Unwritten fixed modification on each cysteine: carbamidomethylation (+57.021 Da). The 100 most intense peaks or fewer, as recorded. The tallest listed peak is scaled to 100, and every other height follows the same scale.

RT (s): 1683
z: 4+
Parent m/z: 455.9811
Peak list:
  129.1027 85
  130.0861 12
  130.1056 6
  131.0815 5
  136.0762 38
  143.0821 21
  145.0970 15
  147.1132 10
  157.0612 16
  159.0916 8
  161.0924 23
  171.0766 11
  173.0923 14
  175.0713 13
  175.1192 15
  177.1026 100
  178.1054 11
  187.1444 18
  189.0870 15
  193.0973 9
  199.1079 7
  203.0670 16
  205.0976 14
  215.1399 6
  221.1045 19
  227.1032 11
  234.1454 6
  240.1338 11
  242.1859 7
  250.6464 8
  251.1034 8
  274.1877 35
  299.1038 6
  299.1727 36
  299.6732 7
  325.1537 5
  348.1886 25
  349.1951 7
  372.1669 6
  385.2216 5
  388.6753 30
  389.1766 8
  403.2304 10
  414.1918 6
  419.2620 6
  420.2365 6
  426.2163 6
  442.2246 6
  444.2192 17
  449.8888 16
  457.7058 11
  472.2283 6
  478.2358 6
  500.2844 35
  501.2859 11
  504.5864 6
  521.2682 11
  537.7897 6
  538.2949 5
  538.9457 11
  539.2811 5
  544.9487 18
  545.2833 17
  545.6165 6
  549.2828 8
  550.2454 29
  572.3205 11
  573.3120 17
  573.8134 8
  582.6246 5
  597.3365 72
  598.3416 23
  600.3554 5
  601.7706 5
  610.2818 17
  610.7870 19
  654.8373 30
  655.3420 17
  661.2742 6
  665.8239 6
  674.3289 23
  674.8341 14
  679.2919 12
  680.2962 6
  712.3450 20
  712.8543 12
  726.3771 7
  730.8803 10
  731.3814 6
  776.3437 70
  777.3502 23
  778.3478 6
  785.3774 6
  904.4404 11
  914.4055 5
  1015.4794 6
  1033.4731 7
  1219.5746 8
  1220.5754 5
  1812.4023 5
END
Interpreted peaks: [(147.11, "y1 +K"), (234.15, "y2 +S"), (348.19, "y4 +GG"), (550.25, "y6 +SD"), (679.29, "y7 +E"), (776.34, "y8 +P"), (388.68, "y8^2"), (904.44, "y9 +K"), (1033.47, "y10 +E"), (1219.57, "y11 +W"), (610.28, "y11^2"), (674.33, "y12^2 +K"), (449.89, "y12^3"), (730.88, "y13^2 +I"), (521.27, "y14^3 +T"), (544.95, "y15^3 +A"), (189.09, "b2 +ST"), (129.10, "y1-H2O"), (130.09, "y1-NH3"), (661.27, "y7-H2O"), (1015.48, "y10-H2O"), (601.77, "y11-NH3^2"), (665.82, "y12-NH3^2"), (171.08, "b2-H2O"), (785.38, "b15-H2O^2"), (161.09, "a2"), (572.32, "internal-KWEK"), (159.09, "W immonium"), (130.11, "y1-H2O+i"), (349.20, "y4+i"), (389.18, "y8^2+i"), (545.28, "y15^3+i"), (545.62, "y15^3+2i"), (610.79, "y11^2+i"), (674.83, "y12^2+i"), (680.30, "y7+i"), (731.38, "y13^2+i"), (777.35, "y8+i"), (778.35, "y8+2i"), (1220.58, "y11+i")]
Likeliest peptide: STATIKWEKPESDGGSK
Conf.: 99%
Molecular formula: C78H125N21O29 | Calculated mass: 1819.8952 Da | Share of listed intensity explained: 41% | Bond coverage: 13 of 16 | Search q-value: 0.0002 | Neutral mass: 1819.895 Da | Order taken from the database: S1-T2, S12-D13

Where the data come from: Sample from Sus scrofa domesticus. Sample conditions: material: decellularized heart extracellular matrix hydrogel. enzyme=trypsin. Acquired on Q Exactive HF with HCD.